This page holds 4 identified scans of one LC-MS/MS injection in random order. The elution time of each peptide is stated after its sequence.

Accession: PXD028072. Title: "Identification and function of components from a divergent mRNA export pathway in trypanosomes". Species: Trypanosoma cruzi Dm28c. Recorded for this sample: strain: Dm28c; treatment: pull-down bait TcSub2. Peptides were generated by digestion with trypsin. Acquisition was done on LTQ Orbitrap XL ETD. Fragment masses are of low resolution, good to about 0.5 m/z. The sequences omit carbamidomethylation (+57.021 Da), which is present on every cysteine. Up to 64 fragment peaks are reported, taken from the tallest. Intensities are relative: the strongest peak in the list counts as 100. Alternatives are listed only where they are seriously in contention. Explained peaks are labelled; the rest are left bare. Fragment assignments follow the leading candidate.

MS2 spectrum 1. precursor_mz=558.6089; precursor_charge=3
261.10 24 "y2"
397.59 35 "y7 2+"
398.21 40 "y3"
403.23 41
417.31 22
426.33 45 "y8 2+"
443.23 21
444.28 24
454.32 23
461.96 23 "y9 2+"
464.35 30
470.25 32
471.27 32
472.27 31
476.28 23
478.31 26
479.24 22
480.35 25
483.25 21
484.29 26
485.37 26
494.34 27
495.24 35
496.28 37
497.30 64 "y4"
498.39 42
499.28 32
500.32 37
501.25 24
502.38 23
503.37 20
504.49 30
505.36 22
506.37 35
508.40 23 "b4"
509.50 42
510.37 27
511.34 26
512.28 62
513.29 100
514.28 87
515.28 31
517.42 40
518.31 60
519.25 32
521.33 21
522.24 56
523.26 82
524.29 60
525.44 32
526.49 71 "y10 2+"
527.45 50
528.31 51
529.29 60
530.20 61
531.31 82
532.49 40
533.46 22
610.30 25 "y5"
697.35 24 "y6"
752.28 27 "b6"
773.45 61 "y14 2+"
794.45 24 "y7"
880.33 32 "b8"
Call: KSEYDEAGPSIVHNK
Confidence: 0.99
RT: 28.9 min

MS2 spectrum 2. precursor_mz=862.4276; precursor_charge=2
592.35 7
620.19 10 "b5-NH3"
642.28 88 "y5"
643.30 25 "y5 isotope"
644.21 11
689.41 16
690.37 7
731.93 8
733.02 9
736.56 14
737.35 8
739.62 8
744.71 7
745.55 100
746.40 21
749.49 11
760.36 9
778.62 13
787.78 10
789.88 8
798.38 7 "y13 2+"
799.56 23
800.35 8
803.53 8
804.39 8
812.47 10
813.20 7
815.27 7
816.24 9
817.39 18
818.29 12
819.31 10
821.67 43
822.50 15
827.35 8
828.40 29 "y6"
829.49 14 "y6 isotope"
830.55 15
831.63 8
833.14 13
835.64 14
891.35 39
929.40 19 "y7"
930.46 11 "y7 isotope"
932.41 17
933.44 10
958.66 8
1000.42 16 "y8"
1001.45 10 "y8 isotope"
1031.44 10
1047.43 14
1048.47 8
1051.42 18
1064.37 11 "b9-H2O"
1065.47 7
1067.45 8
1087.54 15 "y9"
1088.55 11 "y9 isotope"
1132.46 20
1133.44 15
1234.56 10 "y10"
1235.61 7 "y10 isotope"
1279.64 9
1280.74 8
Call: QTLM[Oxidation]FSATWPQEIR
Confidence: 0.99
RT: 58.2 min

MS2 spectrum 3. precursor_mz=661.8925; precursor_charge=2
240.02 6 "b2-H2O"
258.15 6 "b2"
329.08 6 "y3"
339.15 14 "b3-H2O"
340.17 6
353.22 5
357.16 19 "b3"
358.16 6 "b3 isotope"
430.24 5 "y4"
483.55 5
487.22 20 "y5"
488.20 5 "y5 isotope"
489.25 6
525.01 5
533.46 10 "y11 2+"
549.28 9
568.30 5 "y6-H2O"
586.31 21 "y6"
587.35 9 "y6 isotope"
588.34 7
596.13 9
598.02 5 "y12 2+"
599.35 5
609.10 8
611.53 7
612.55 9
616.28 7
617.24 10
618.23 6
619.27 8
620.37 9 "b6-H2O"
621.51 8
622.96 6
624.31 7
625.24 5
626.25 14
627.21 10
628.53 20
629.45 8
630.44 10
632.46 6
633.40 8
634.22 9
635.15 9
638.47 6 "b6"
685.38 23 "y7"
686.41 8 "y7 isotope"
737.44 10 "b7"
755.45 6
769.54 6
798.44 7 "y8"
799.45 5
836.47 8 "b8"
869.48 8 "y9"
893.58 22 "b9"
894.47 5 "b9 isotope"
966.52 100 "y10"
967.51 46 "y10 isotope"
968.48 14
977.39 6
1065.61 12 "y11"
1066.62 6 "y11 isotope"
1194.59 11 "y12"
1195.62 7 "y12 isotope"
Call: KEVPAIVVGTPGR
Confidence: 0.99
RT: 38.3 min

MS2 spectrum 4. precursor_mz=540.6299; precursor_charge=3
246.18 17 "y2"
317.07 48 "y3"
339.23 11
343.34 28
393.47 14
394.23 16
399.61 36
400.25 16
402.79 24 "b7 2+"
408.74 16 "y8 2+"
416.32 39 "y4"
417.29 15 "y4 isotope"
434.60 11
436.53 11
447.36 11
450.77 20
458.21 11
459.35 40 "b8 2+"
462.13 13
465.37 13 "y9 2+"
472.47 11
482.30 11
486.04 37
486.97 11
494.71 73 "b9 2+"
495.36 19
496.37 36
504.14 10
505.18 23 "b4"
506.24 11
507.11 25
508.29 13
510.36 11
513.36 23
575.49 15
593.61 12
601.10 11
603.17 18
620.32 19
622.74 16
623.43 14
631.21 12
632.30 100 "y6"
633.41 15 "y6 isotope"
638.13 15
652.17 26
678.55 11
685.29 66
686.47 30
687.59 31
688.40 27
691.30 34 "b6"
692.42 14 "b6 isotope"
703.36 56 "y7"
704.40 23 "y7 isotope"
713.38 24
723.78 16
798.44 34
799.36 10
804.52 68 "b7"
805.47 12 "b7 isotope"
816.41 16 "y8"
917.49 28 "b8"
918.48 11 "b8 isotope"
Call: DNKFSVLIATDVAAR
Confidence: 0.99
RT: 54.9 min